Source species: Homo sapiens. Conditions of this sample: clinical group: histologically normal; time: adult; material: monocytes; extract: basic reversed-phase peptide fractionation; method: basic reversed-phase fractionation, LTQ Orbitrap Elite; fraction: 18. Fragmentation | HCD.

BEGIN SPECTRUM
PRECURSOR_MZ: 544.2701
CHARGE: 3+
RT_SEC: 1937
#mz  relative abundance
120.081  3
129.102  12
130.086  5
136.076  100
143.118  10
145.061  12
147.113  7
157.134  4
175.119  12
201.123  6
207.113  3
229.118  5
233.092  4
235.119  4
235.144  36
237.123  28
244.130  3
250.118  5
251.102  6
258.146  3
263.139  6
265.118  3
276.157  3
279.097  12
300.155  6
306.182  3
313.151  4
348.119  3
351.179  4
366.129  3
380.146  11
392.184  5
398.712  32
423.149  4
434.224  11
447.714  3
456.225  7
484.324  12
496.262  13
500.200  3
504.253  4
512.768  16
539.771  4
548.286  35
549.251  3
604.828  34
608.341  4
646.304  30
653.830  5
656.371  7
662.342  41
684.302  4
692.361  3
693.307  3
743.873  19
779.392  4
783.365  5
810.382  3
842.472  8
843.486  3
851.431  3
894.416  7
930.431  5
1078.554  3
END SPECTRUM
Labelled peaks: y1 175.12, y4 496.26, y7²⁺ 398.71, y8²⁺ 456.23, y9²⁺ 512.77, y10²⁺ 548.29, y11²⁺ 604.83, y12²⁺ 662.34, y13²⁺ 743.87, b1 145.06, b3 423.15, y6-NH3 692.36, y7-NH3 779.39, y8-NH3 894.42, y8-NH3²⁺ 447.71, y9-NH3²⁺ 504.25, y10-NH3²⁺ 539.77, y12-NH3²⁺ 653.83, DL-CO internal 201.12, DL internal 229.12, PH internal 235.12, YD-CO internal 251.10, YD internal 279.10, DLA internal 300.16, YDL internal 392.18, imm Y 136.08
Call: (+43.01)-TYDLALDSGRPHSR
Posterior probability: 0.99
Runners-up: nothing close
Modified residues: carbamylation on the N-terminus
Calculated mass: 1629.7859 Da
Precursor error: +1.6 ppm
Backbone bonds with an ion: 9 of 13
Protein match: Integrin alpha-M (ITGAM, P11215)
Residues: 675-688
Protein's organism: Homo sapiens
Measured neutral mass: 1629.788 Da
Order taken from the database: S8-R10, P11-S13